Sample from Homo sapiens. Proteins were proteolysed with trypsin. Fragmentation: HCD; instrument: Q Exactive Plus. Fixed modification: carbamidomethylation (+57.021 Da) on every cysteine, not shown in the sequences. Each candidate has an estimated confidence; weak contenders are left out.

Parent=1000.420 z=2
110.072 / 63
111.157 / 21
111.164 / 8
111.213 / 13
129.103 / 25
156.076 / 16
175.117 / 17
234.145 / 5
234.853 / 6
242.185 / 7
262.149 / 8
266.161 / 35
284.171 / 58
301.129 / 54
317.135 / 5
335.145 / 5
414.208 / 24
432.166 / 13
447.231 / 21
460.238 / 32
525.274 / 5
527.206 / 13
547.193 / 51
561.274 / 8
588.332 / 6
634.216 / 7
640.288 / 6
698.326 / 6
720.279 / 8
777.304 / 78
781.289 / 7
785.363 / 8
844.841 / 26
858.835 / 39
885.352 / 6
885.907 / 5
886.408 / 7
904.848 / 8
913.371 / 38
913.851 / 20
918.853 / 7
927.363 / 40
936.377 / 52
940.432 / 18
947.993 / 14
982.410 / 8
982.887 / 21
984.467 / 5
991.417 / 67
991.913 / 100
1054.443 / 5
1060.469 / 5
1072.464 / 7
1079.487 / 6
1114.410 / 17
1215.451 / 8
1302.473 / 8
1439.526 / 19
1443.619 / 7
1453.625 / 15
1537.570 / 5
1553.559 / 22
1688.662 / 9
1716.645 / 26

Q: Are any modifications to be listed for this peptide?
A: No reportable modification.

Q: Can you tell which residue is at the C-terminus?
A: K = lysine.

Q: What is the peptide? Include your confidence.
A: CRDDSFFGETSHNYHK
Estimated confidence: almost certain, 99%
Other candidates: n/a

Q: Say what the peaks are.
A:
m/z 284.171: y2
m/z 447.231: y3
m/z 561.274: y4
m/z 698.326: y5
m/z 785.363: y6
m/z 886.408: y7
m/z 1072.464: y9
m/z 1453.625: y12
m/z 317.135: b2
m/z 432.166: b3
m/z 547.193: b4
m/z 634.216: b5
m/z 781.289: b6
m/z 1114.410: b9
m/z 1215.451: b10
m/z 1302.473: b11
m/z 1439.526: b12
m/z 720.279: b12(2+)
m/z 777.304: b13(2+)
m/z 1716.645: b14
m/z 858.835: b14(2+)
m/z 927.363: b15(2+)
m/z 129.103: y1-18
m/z 266.161: y2-18
m/z 1054.443: y9-18
m/z 918.853: b15-17(2+)
m/z 1688.662: a14
m/z 991.417: precursor-18(2+)
m/z 991.913: precursor-17(2+)
m/z 301.129: int. YH
m/z 110.072: H immonium

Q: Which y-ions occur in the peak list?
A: y2, y3, y4, y5, y6, y7, y9 and y12.

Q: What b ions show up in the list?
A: b2, b3, b4, b5, b6, b9, b10, b11, b12, b13, b14 and b15.